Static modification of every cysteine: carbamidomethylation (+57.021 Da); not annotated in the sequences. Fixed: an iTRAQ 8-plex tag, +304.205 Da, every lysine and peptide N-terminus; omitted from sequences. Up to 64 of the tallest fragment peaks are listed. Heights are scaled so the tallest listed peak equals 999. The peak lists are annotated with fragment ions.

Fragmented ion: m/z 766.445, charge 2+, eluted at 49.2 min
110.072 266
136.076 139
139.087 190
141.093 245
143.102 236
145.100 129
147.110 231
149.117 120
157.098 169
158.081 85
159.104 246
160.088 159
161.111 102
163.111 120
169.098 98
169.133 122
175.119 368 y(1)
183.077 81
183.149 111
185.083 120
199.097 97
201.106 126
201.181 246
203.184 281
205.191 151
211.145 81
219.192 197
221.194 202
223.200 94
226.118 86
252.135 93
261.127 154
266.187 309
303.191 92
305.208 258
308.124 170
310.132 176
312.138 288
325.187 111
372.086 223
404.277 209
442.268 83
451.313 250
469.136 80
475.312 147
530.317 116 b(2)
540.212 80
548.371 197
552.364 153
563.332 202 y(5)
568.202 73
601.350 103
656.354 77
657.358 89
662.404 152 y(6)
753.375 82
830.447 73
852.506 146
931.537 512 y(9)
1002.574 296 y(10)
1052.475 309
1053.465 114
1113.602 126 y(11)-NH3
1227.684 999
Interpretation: PQAPATVGLAFR, medium
Measured neutral mass: 1530.875 Da

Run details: Derived from Sus scrofa domesticus. Experimental condition: run type: fraction series; strain: Duroc x Landrace x Large White crossbred; material: longissimus dorsi skeletal muscle; multiplexed diets: control (1.31% lysine), lysine deficiency (0.83% lysine), lysine rescue, pooled reference; fraction: 12. Proteins were proteolysed with trypsin. Peptides were fragmented with HCD and the spectra were recorded on Orbitrap Fusion.